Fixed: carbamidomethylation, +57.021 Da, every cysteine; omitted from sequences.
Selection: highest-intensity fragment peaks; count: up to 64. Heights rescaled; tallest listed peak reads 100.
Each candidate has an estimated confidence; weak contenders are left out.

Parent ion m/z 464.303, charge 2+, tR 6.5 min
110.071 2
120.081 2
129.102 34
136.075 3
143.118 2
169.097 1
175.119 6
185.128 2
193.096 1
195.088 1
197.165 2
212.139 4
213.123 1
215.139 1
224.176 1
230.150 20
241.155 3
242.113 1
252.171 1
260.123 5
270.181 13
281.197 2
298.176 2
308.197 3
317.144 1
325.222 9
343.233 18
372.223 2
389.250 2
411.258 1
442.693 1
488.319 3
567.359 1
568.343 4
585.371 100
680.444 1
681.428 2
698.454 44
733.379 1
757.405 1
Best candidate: TKLPVTLR
Estimated confidence: very high, 99%
Mods: none
Explained intensity: 77%
Observed mass: 926.591 Da
Order taken from the database: T1-K2, T6-L7
Identified fragments:
y(1)	175.119
y(3)	389.250
y(4)	488.319
y(5)	585.371
y(6)	698.454
b(2)	230.150
b(3)	343.233
b(5)++	270.181
y(3)-NH3	372.223
y(5)-H2O	567.359
y(5)-NH3	568.343
y(6)-H2O	680.444
y(6)-NH3	681.428
b(2)-H2O	212.139
b(2)-NH3	213.123
b(3)-H2O	325.222
TL internal	215.139
PVT internal	298.176
LPVT internal	411.258

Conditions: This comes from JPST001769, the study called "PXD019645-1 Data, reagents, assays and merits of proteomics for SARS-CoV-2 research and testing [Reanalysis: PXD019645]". The peptides result from digestion with trypsin. Note that the instrument was Orbitrap Fusion Lumos.